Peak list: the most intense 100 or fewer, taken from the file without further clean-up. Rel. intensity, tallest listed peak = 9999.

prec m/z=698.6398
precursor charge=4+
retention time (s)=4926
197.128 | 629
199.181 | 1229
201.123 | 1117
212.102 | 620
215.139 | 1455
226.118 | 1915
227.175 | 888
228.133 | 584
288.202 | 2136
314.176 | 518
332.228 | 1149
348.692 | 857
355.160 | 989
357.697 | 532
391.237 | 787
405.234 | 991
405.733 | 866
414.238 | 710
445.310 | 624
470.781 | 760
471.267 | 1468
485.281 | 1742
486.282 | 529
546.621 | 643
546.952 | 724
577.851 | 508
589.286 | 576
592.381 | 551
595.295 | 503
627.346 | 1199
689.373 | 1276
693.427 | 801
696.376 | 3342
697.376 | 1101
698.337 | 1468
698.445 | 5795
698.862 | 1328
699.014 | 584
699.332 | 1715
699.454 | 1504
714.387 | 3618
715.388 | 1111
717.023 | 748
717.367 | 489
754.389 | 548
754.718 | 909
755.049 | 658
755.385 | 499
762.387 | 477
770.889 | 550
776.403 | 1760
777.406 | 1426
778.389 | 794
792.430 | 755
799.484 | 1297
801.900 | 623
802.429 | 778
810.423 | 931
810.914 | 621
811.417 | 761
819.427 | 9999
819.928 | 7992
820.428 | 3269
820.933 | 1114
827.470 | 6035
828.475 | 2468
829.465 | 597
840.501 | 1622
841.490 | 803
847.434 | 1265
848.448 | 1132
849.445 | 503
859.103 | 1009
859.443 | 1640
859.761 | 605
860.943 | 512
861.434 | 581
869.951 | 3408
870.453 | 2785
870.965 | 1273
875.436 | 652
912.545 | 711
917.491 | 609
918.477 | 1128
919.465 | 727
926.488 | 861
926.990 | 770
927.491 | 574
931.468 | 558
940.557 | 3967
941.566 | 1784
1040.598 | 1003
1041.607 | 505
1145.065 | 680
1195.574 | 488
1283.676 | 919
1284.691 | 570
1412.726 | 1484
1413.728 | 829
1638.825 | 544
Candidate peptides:
* RVTNVGSLLLTPQENESLFTFLGKK [99%]
Chemical formula: C126H207N33O38; Share of listed intensity explained: 64%; Bonds covered: 16 of 24; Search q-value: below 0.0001; Precursor neutral mass: 2790.530 Da; Order taken from the database: R1-N4, V5-G6, N15-E16, S17-L18, G23-K25
Annotated peaks: y(3) (332.228), y(4) (445.310), y(5) (592.381), y(6) (693.427), y(7) (840.501), y(9) (1040.598), y(11) (1283.676), y(12) (1412.726), y(13)^2+ (770.889), y(14)^2+ (819.427), y(14)^3+ (546.621), y(15)^2+ (869.951), y(16)^2+ (926.488), b(4) (471.267), b(6) (627.346), b(6)^2+ (314.176), b(7) (714.387), b(7)^2+ (357.697), b(8) (827.470), b(8)^2+ (414.238), b(9) (940.557), b(9)^2+ (470.781), b(11)^2+ (577.851), y(14)-H2O^2+ (810.423), y(14)-NH3^2+ (810.914), y(15)-H2O^2+ (860.943), y(16)-H2O^2+ (917.491), b(7)-H2O (696.376), b(7)-H2O^2+ (348.692), b(8)-H2O^2+ (405.234), int(LT-H2O) (197.128), int(LL-CO) (199.181), int(VT) (201.123), int(LT) (215.139), int(PQ) (226.118), int(LL) (227.175), int(PQE) (355.160), b(8)-H2O^2+ 13C (405.733), y(14)^3+ 13C (546.952), b(7)-H2O 13C (697.376), b(7) 13C (715.388), y(14)-NH3^2+ 13C (811.417), y(14)^2+ 13C (819.928), y(14)^2+ 13C2 (820.428), y(14)^2+ 13C3 (820.933), b(8) 13C (828.475), y(15)^2+ 13C (870.453), y(16)^2+ 13C (926.990), y(16)^2+ 13C2 (927.491), b(9) 13C (941.566), y(9) 13C (1041.607), y(12) 13C (1413.728)

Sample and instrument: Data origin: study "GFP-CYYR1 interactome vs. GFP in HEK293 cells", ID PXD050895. The specimen is from Homo sapiens. The study asks which proteins interact with the previously uncharacterised protein CYYR1. HEK293 cells were transfected with GFP-CYYR1 or GFP alone, and lysates were purified on GFP-Trap resin and compared by label-free quantitative proteomics, with five biological replicates per condition. Proteolysis was carried out with trypsin. Spectra from Q Exactive HF-X, fragmentation method HCD.